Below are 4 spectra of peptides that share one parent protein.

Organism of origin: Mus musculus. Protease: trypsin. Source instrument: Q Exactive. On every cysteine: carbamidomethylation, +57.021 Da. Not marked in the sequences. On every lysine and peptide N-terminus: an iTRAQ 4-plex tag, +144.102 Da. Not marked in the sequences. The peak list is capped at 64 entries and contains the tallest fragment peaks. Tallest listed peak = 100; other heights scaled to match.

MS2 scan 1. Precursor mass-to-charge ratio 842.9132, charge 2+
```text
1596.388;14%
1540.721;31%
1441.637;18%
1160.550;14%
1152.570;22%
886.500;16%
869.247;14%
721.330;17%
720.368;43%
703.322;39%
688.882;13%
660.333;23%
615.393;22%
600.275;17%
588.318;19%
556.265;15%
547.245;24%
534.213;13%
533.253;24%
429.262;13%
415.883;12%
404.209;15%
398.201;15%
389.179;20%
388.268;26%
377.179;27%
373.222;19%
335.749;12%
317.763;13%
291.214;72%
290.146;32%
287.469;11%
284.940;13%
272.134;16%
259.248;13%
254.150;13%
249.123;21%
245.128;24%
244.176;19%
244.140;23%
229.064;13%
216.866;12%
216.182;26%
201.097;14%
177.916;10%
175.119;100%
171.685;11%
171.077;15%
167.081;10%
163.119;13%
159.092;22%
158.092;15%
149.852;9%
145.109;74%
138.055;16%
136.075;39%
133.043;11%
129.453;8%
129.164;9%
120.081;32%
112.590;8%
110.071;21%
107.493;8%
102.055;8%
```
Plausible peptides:
1. VCESTMLPFVSN[+0.9840]R, 0.99
Fragment ions:
175.119 → y1
145.109 → cleaved tag
720.368 → y6
703.322 → b5-H2O
290.146 → y2
120.081 → imm. F
377.179 → y3
216.182 → a1
533.253 → b3
1152.570 → y10
244.176 → b1
1441.637 → y12
721.330 → b5
272.134 → y2-H2O
158.092 → y1-NH3
404.209 → b2
133.043 → imm. C(cam)
102.055 → imm. E

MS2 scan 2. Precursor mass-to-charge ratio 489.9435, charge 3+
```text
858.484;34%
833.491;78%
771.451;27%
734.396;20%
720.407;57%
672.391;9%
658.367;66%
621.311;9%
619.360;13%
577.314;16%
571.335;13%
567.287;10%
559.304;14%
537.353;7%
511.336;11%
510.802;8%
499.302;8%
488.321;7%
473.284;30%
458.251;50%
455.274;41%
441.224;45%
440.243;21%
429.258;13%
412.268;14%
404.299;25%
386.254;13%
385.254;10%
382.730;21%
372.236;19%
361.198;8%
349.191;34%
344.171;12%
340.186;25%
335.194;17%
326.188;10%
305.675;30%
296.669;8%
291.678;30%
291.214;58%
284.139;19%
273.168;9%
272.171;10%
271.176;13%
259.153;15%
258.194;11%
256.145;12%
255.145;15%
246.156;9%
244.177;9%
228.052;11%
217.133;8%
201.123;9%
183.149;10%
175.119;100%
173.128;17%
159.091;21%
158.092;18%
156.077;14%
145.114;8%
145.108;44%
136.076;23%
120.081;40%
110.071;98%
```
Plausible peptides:
1. NLTHSLSLPWR, 0.99
Fragment ions:
175.119 → y1
110.071 → imm. H
658.367 → y5
458.251 → y3
441.224 → y3-NH3
145.108 → cleaved tag
455.274 → b3-H2O
349.191 → b5++
858.484 → y7
473.284 → b3
305.675 → b4++
771.451 → y6
340.186 → b5-H2O++
159.091 → imm. W
440.243 → b7-H2O++
372.236 → b2
284.139 → PW internal
158.092 → y1-NH3
173.128 → SL-CO internal
259.153 → b1
571.335 → y4
344.171 → y2-NH3
256.145 → PW-CO internal
201.123 → SL internal
361.198 → y2
296.669 → b4-H2O++

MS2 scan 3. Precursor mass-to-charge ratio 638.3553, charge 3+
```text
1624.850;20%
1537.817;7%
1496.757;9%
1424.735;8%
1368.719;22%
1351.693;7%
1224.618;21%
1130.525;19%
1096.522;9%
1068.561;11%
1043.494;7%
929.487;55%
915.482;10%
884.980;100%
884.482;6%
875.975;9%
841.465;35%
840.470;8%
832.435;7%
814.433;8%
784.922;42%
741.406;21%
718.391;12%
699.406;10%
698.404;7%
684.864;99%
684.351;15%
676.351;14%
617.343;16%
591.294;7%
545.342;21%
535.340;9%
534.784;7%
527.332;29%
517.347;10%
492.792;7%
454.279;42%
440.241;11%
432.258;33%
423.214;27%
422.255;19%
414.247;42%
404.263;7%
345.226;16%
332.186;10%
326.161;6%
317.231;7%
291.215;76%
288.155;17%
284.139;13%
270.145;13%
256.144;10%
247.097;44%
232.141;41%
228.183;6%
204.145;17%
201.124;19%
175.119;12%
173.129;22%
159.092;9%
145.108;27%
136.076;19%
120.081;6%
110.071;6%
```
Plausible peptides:
1. SLSLPWRPNTYYK, 0.99
Fragment ions:
684.864 → y9++
291.215 → y1
929.487 → y6
784.922 → y11++
454.279 → y2
414.247 → b3-H2O
232.141 → b1
841.465 → y12++
432.258 → b3
527.332 → b4-H2O
145.108 → cleaved tag
1368.719 → y9
173.129 → LS-CO internal
545.342 → b4
741.406 → y10++
201.124 → LS internal
136.076 → imm. Y
204.145 → a1
617.343 → y3
345.226 → b2
676.351 → y9-NH3++
284.139 → PW internal
718.391 → y4
440.241 → PWR internal
1068.561 → y7-NH3
256.144 → PW-CO internal
517.347 → a4
159.092 → imm. W
832.435 → y5
534.784 → y7-NH3++
1351.693 → y9-NH3
404.263 → a3
492.792 → b7++
317.231 → a2

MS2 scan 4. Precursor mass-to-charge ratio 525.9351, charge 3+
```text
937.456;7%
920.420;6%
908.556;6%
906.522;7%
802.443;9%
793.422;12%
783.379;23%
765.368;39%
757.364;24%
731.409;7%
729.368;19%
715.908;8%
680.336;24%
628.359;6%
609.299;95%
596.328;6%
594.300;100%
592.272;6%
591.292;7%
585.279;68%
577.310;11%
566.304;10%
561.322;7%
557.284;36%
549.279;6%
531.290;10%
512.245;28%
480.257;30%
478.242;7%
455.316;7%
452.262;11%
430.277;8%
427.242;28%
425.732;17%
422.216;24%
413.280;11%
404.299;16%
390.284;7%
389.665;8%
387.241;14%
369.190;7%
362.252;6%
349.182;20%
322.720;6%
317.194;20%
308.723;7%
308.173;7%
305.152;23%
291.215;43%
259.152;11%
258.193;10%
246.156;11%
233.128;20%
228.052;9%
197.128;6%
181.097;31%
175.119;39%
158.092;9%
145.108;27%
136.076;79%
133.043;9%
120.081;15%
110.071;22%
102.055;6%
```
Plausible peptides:
1. YNYPTLAPYSSR, 0.99
Fragment ions:
609.299 → y5
136.076 → imm. Y
585.279 → b3
765.368 → b5-H2O
175.119 → y1
557.284 → a3
512.245 → y4
145.108 → cleaved tag
422.216 → b2
680.336 → y6
305.152 → y5++
783.379 → b5
349.182 → y3
793.422 → y7
158.092 → y1-NH3
591.292 → y5-H2O
308.173 → b1
592.272 → y5-NH3

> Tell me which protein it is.
Tektin-3 (Tekt3, Q6X6Z7).

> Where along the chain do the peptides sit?
NLTHSLSLPWR (41-51), SLSLPWRPNTYYK (45-57), YNYPTLAPYSSR (60-71), VCESTMLPFVSNR (75-87).

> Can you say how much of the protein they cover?
The protein has 490 residues and they cover 42 of them (9%).